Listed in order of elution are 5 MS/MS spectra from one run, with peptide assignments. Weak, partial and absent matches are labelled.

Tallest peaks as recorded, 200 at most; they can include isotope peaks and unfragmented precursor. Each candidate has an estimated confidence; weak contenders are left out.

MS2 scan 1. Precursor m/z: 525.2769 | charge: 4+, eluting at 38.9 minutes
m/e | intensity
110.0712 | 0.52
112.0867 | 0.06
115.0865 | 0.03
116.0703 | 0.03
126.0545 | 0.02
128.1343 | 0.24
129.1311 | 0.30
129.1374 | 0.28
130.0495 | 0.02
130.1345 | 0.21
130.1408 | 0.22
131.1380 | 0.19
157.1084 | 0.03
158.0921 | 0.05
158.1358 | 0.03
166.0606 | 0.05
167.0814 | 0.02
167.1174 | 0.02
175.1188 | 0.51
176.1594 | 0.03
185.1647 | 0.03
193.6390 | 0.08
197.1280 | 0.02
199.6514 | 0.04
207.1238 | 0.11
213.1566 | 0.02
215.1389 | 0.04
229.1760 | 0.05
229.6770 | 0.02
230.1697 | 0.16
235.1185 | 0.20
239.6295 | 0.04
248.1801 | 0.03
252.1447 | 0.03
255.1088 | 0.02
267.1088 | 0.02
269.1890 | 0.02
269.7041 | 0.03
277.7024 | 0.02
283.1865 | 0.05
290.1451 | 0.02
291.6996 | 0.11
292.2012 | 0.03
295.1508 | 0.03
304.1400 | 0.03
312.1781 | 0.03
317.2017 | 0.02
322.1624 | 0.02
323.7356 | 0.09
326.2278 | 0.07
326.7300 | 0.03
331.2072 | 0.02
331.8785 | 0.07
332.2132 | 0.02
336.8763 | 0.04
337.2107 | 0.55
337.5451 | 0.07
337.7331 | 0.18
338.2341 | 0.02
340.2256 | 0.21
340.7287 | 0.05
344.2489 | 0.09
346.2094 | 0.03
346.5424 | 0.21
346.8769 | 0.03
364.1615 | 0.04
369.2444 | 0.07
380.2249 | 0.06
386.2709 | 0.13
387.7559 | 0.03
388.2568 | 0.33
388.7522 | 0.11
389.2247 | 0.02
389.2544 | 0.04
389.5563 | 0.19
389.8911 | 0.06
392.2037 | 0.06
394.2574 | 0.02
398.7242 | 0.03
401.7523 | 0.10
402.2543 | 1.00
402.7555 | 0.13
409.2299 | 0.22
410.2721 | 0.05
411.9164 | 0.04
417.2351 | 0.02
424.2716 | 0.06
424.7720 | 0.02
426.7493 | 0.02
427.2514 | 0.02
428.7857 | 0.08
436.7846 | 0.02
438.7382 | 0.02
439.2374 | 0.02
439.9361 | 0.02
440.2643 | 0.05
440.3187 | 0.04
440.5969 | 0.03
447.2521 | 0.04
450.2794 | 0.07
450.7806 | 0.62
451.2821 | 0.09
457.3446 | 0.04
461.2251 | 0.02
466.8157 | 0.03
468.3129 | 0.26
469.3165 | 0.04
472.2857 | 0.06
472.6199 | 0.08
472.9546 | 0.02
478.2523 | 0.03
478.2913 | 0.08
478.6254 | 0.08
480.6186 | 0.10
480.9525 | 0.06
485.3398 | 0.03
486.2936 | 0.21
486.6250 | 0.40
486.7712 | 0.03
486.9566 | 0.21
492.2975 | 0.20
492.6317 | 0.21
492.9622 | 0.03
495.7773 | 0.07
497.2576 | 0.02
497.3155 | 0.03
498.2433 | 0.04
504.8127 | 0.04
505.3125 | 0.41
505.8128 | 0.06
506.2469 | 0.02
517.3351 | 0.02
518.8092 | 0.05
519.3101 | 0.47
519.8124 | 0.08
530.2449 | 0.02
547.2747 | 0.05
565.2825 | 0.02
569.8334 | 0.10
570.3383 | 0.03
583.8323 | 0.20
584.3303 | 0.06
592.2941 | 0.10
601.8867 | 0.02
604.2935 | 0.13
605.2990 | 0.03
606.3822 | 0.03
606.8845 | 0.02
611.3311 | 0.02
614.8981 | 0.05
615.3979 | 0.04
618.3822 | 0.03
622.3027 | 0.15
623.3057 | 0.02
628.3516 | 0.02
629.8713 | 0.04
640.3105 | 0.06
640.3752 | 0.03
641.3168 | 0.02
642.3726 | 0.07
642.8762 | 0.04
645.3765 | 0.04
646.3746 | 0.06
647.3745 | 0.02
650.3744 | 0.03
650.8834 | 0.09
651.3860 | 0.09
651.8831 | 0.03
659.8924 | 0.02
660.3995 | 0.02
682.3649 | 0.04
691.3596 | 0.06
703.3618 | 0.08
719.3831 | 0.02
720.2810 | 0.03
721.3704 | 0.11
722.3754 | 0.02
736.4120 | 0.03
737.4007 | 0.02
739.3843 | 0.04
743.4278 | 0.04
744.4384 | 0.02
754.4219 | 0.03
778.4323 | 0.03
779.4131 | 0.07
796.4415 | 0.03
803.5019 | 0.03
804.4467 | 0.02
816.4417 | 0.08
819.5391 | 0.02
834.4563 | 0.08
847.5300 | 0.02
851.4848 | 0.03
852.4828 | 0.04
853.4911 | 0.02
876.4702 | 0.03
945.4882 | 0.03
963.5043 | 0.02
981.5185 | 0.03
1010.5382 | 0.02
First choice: (+229.16)-SK(+229.16)EPHELVGSS(+79.97)PHR 95%
Molecular formula: C82[13C]8H147N24[15N]2O29P
Labelled peaks: 175.1188 [y1] | 312.1781 [y2] | 409.2299 [y3] | 720.2810 [y6] | 317.2017 [b1] | 337.7331 [b2++] | 803.5019 [b3] | 402.2543 [b3++] | 450.7806 [b4++] | 519.3101 [b5++] | 346.5424 [b5+++] | 583.8323 [b6++] | 389.5563 [b6+++] | 640.3752 [b7++] | 427.2514 [b7+++] | 157.1084 [y1-H2O] | 158.0921 [y1-NH3] | 295.1508 [y2-NH3] | 392.2037 [y3-NH3] | 478.2523 [y4-H3PO4] | 239.6295 [y4-H3PO4++] | 565.2825 [y5-H3PO4] | 622.3027 [y6-H3PO4] | 721.3704 [y7-H3PO4] | 834.4563 [y8-H3PO4] | 963.5043 [y9-H3PO4] | 796.4415 [b11-H3PO4++] | 364.1615 [internal EPH] | 110.0712 [immonium H] | 112.0867 [immonium R-NH3] | 230.1697 [tag ion] | 128.1343 [reporter ion] | 129.1311 [reporter ion] | 129.1374 [reporter ion] | 130.1345 [reporter ion] | 130.1408 [reporter ion] | 131.1380 [reporter ion] | 338.2341 [b2++ 13C] | 346.8769 [b5+++ 13C] | 389.8911 [b6+++ 13C] | 402.7555 [b3++ 13C] | 451.2821 [b4++ 13C] | 519.8124 [b5++ 13C] | 584.3303 [b6++ 13C] | 623.3057 [y6-H3PO4 13C] | 722.3754 [y7-H3PO4 13C]

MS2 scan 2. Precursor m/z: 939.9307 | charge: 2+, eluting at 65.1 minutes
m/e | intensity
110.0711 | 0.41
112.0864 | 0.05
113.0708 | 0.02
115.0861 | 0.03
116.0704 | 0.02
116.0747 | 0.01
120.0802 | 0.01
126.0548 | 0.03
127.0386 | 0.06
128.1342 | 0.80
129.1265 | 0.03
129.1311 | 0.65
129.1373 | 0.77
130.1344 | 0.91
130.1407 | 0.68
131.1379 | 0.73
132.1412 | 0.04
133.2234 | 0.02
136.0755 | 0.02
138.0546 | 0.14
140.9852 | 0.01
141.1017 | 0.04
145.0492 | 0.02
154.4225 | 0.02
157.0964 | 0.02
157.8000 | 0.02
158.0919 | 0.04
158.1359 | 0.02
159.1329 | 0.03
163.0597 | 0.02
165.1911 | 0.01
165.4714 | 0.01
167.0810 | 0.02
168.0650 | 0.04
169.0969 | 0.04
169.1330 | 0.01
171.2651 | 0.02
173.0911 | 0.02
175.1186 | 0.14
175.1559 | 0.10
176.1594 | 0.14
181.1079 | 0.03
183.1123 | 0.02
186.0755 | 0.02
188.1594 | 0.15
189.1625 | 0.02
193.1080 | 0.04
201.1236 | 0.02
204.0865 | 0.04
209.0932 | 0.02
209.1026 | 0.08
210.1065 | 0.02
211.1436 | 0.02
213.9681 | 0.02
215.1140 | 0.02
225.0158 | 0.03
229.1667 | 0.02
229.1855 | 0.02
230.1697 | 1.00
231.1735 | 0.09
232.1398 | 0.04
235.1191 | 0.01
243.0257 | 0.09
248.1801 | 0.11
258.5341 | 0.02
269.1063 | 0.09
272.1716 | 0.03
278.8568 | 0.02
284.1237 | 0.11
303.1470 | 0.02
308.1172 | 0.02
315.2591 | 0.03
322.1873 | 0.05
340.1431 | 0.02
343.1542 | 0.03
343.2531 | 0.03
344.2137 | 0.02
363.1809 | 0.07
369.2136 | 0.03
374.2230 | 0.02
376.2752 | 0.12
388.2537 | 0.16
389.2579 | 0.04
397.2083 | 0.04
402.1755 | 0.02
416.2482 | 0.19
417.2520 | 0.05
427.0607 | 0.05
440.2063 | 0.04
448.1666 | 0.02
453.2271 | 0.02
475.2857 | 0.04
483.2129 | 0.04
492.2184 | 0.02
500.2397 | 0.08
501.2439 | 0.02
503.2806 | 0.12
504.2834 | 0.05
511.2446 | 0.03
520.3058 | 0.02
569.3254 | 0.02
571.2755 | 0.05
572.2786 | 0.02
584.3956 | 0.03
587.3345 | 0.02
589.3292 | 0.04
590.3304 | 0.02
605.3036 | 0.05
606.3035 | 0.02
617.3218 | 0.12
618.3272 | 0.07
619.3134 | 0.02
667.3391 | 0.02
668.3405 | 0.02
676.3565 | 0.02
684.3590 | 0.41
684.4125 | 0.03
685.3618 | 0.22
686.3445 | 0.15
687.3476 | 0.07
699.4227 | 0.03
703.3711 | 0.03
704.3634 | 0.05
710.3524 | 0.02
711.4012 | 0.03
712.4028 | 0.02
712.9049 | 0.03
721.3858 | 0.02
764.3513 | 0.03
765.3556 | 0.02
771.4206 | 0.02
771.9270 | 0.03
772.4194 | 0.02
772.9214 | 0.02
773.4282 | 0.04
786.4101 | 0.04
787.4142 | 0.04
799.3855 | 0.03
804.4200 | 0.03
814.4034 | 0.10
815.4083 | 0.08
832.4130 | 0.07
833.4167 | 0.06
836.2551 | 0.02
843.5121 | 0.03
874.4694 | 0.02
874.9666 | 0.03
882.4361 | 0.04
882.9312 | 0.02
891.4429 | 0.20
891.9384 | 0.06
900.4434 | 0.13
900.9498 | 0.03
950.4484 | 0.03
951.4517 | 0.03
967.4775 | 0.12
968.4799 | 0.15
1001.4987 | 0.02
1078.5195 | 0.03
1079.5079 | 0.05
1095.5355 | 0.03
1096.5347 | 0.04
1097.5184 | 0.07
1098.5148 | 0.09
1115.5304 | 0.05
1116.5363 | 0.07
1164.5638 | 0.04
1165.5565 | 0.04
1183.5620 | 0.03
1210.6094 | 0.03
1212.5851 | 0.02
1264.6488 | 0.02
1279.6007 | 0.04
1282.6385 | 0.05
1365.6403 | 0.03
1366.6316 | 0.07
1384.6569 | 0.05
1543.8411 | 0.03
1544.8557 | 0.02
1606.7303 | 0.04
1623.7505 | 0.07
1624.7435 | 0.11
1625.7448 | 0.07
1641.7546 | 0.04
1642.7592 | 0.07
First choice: (+229.16)-WSNS(+79.97)QPADLAHMGR 99%
Molecular formula: C74[13C]4H121N23[15N]O26PS
Labelled peaks: 175.1186 [y1] | 232.1398 [y2] | 363.1809 [y3] | 500.2397 [y4] | 571.2755 [y5] | 684.3590 [y6] | 799.3855 [y7] | 967.4775 [y9] | 1095.5355 [y10] | 416.2482 [b1] | 503.2806 [b2] | 617.3218 [b3] | 158.0919 [y1-NH3] | 215.1140 [y2-NH3] | 483.2129 [y4-NH3] | 667.3391 [y6-NH3] | 950.4484 [y9-NH3] | 1164.5638 [y11-H3PO4] | 1365.6403 [y13-H3PO4] | 686.3445 [b4-H3PO4] | 814.4034 [b5-H3PO4] | 1097.5184 [b8-H3PO4] | 1210.6094 [b9-H3PO4] | 388.2537 [a1] | 475.2857 [a2] | 589.3292 [a3] | 284.1237 [internal PAD] | 322.1873 [internal LAH] | 340.1431 [internal AHM] | 397.2083 [internal PADL] | 453.2271 [internal LAHM] | 605.3036 [internal PADLAH] | 110.0711 [immonium H] | 112.0864 [immonium R-NH3] | 230.1697 [tag ion] | 128.1342 [reporter ion] | 129.1265 [reporter ion] | 129.1311 [reporter ion] | 129.1373 [reporter ion] | 130.1344 [reporter ion] | 130.1407 [reporter ion] | 131.1379 [reporter ion] | 132.1412 [reporter ion 13C] | 231.1735 [tag ion 13C] | 389.2579 [a1 13C] | 417.2520 [b1 13C] | 501.2439 [y4 13C] | 504.2834 [b2 13C] | 572.2786 [y5 13C] | 590.3304 [a3 13C] | 606.3035 [internal PADLAH 13C] | 618.3272 [b3 13C] | 668.3405 [y6-NH3 13C] | 685.3618 [y6 13C] | 687.3476 [b4-H3PO4 13C] | 815.4083 [b5-H3PO4 13C] | 951.4517 [y9-NH3 13C] | 1096.5347 [y10 13C] | 1098.5148 [b8-H3PO4 13C]

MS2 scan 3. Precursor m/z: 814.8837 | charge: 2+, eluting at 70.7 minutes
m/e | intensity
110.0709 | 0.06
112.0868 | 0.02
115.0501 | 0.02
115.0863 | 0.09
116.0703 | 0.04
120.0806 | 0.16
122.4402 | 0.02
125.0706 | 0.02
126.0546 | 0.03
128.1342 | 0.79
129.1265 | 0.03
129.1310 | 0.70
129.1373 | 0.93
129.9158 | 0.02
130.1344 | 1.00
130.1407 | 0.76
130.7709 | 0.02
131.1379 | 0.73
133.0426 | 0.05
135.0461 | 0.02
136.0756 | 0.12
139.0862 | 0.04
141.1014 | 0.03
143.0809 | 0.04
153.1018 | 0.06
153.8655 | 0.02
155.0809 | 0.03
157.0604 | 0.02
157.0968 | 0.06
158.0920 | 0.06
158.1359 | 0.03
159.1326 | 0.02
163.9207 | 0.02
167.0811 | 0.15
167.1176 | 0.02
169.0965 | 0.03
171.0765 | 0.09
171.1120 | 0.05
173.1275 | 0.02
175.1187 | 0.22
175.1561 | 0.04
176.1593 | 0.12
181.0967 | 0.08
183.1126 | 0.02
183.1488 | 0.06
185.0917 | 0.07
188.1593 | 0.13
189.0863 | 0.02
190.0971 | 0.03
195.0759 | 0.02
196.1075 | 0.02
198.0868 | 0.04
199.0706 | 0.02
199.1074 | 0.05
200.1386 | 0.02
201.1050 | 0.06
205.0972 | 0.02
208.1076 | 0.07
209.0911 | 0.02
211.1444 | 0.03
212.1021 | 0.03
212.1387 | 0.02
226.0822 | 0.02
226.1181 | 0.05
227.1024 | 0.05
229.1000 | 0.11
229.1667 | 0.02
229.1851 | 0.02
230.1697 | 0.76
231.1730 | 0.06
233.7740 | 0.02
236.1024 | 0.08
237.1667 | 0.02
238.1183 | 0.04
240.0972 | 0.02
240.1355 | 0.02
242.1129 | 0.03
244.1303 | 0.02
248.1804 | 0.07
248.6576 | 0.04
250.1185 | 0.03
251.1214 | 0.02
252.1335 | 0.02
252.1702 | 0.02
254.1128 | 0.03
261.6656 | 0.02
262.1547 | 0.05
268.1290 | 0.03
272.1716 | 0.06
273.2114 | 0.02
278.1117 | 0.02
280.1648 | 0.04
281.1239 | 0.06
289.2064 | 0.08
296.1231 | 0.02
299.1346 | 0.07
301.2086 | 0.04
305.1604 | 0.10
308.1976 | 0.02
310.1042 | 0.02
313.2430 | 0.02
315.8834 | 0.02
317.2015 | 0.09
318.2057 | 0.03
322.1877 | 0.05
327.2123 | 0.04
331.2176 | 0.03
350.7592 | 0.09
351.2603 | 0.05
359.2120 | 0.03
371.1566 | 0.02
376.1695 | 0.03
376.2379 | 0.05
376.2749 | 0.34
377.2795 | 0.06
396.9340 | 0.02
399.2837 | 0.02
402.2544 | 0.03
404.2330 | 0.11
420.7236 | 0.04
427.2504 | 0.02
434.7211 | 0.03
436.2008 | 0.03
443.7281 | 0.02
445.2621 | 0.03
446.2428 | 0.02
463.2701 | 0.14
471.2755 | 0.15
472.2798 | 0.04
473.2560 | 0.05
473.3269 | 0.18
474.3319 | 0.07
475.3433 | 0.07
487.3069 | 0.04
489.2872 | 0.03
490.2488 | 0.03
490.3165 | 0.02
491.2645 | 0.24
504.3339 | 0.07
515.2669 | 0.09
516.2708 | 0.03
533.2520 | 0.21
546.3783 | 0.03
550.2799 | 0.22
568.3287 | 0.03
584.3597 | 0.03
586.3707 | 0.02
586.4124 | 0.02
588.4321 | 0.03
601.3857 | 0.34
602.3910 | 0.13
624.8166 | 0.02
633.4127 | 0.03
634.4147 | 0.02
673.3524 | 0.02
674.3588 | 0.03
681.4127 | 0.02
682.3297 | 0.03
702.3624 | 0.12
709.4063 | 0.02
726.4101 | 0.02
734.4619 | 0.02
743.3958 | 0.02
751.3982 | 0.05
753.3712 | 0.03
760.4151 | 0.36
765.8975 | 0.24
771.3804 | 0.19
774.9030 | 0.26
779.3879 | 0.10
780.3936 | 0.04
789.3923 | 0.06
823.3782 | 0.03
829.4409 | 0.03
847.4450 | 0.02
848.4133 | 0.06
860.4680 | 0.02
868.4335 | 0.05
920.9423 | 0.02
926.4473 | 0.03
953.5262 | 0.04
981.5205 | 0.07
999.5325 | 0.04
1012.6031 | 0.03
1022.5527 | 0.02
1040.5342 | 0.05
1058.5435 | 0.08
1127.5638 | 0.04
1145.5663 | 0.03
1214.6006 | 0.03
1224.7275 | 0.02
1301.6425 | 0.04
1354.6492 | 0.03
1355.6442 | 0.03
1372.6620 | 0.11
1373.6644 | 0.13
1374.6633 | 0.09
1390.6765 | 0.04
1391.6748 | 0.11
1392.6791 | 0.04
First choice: (+229.16)-SSSPNS(+79.97)PLPMFR 90%
Molecular formula: C65[13C]4H111N17[15N]O23PS
Labelled peaks: 175.1187 [y1] | 322.1877 [y2] | 550.2799 [y4] | 760.4151 [y6] | 317.2015 [b1] | 404.2330 [b2] | 491.2645 [b3] | 702.3624 [b5] | 158.0920 [y1-NH3] | 305.1604 [y2-NH3] | 436.2008 [y3-NH3] | 533.2520 [y4-NH3] | 743.3958 [y6-NH3] | 829.4409 [y7-H3PO4] | 1040.5342 [y9-H3PO4] | 1127.5638 [y10-H3PO4] | 1214.6006 [y11-H3PO4] | 473.2560 [b3-H2O] | 771.3804 [b6-H3PO4] | 868.4335 [b7-H3PO4] | 981.5205 [b8-H3PO4] | 289.2064 [a1] | 376.2379 [a2] | 463.2701 [a3] | 765.8975 [precursor-H3PO4++] | 281.1239 [internal SPN-H2O] | 299.1346 [internal SPN] | 308.1976 [internal PLP] | 376.1695 [internal PMF] | 112.0868 [immonium R-NH3] | 120.0806 [immonium F] | 230.1697 [tag ion] | 128.1342 [reporter ion] | 129.1265 [reporter ion] | 129.1310 [reporter ion] | 129.1373 [reporter ion] | 130.1344 [reporter ion] | 130.1407 [reporter ion] | 131.1379 [reporter ion] | 231.1730 [tag ion 13C] | 318.2057 [b1 13C]

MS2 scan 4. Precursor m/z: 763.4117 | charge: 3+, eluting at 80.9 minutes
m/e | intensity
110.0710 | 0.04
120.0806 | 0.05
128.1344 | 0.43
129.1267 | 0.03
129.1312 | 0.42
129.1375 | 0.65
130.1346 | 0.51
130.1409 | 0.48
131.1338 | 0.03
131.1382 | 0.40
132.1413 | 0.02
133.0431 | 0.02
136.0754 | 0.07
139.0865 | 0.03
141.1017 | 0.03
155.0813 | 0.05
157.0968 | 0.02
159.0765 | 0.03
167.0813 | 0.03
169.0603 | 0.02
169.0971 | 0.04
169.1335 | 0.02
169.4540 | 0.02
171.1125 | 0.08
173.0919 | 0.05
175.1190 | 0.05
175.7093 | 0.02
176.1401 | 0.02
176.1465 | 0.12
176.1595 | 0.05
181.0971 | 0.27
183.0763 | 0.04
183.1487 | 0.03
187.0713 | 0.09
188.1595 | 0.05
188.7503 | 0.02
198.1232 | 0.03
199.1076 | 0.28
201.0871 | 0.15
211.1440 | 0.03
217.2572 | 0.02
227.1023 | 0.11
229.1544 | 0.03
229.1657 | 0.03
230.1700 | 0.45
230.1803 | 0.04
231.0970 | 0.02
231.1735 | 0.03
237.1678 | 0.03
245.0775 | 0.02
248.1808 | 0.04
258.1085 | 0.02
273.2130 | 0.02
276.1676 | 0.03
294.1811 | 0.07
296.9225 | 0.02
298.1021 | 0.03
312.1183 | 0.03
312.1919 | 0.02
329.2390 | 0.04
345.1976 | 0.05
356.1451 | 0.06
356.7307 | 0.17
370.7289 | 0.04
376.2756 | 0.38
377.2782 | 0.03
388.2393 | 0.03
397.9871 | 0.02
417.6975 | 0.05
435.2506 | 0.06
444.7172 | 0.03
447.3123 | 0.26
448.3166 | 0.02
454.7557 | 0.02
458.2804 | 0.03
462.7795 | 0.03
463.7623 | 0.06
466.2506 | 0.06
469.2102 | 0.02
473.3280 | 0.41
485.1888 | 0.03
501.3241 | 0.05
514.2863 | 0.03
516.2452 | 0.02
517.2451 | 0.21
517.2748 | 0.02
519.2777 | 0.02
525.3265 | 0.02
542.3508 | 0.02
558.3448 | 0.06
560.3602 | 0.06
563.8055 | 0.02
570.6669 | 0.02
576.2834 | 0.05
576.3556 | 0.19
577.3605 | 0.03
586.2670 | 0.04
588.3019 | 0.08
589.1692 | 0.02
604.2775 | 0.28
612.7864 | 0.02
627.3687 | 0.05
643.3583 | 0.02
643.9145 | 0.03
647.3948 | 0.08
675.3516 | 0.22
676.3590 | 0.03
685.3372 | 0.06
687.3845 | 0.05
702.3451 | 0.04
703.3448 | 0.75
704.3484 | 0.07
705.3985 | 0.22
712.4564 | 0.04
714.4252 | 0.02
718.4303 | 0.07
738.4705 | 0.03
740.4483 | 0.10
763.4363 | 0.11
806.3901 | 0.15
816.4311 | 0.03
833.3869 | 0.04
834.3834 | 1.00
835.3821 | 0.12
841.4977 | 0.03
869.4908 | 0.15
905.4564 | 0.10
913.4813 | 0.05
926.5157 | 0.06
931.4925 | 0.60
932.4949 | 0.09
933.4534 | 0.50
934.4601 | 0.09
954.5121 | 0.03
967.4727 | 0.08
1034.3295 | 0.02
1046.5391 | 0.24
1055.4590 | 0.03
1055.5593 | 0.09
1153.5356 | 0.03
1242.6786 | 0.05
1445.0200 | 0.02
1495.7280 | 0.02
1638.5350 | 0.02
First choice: (+229.16)-DGDSVMVLPTIPEEEAK(+229.16) 99%
Molecular formula: C94[13C]8H168N20[15N]2O34S
Labelled peaks: 376.2756 [y1] | 447.3123 [y2] | 576.3556 [y3] | 705.3985 [y4] | 931.4925 [y6] | 466.2506 [y6++] | 1242.6786 [y9] | 345.1976 [b1] | 517.2451 [b3] | 604.2775 [b4] | 703.3448 [b5] | 834.3834 [b6] | 933.4534 [b7] | 1046.5391 [b8] | 558.3448 [y3-H2O] | 687.3845 [y4-H2O] | 816.4311 [y5-H2O] | 913.4813 [y6-H2O] | 586.2670 [b4-H2O] | 685.3372 [b5-H2O] | 576.2834 [a4] | 675.3516 [a5] | 806.3901 [a6] | 905.4564 [a7] | 171.1125 [internal PT-CO] | 173.0919 [internal EA-CO] | 181.0971 [internal PT-H2O] | 183.0763 [internal EA-H2O] | 183.1487 [internal LP-CO] | 199.1076 [internal PT] | 201.0871 [internal EA] | 211.1440 [internal LP] | 227.1023 [internal PE] | 294.1811 [internal LPT-H2O] | 312.1919 [internal LPT] | 356.1451 [internal PEE] | 485.1888 [internal PEEE] | 230.1700 [tag ion] | 128.1344 [reporter ion] | 129.1267 [reporter ion] | 129.1312 [reporter ion] | 129.1375 [reporter ion] | 130.1346 [reporter ion] | 130.1409 [reporter ion] | 131.1338 [reporter ion] | 131.1382 [reporter ion] | 132.1413 [reporter ion 13C] | 231.1735 [tag ion 13C] | 377.2782 [y1 13C] | 448.3166 [y2 13C] | 577.3605 [y3 13C] | 676.3590 [a5 13C] | 704.3484 [b5 13C] | 835.3821 [b6 13C] | 932.4949 [y6 13C] | 934.4601 [b7 13C]

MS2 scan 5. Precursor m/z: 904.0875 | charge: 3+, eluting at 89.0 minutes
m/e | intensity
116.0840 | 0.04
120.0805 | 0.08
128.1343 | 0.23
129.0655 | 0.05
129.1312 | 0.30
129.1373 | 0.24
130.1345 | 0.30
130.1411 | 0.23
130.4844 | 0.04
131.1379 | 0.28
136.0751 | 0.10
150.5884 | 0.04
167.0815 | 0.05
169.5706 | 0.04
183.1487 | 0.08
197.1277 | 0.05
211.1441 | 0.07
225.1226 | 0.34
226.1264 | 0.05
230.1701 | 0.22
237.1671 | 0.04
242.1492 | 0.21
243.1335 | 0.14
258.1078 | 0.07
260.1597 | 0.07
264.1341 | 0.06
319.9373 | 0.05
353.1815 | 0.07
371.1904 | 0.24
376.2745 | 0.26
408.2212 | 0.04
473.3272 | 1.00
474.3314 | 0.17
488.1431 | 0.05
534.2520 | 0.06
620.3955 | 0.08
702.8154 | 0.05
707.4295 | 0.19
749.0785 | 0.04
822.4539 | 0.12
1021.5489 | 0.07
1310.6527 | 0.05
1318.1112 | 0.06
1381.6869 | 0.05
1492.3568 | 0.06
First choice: (+42.01)-SLQYGAEETPLAGS(+79.97)YGAADSFPK(+229.16) 75%; or (+42.01)-SLQYGAEET(+79.97)PLAGSYGAADSFPK(+229.16) 20%
Labelled peaks (top candidate): 376.2745 [y1] | 473.3272 [y2] | 237.1671 [y2++] | 620.3955 [y3] | 707.4295 [y4] | 822.4539 [y5] | 1021.5489 [y8] | 243.1335 [b2] | 371.1904 [b3] | 534.2520 [b4] | 1310.6527 [y11-H3PO4] | 1381.6869 [y12-H3PO4] | 225.1226 [b2-H2O] | 353.1815 [b3-H2O] | 129.0655 [internal GA] | 183.1487 [internal PL-CO] | 211.1441 [internal PL] | 242.1492 [internal LQ] | 258.1078 [internal GAE] | 120.0805 [immonium F] | 136.0751 [immonium Y] | 230.1701 [tag ion] | 128.1343 [reporter ion] | 129.1312 [reporter ion] | 129.1373 [reporter ion] | 130.1345 [reporter ion] | 130.1411 [reporter ion] | 131.1379 [reporter ion] | 226.1264 [b2-H2O 13C] | 474.3314 [y2 13C]

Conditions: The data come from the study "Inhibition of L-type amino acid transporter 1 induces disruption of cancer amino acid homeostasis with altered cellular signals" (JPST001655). The material is from Homo sapiens. Recorded for this sample: material: biliary tract cancer cells; strain: KKU-213; time: 30 min; extract: Fe(III)-IMAC phosphopeptide enrichment. The protease used was trypsin. The data come from Q Exactive.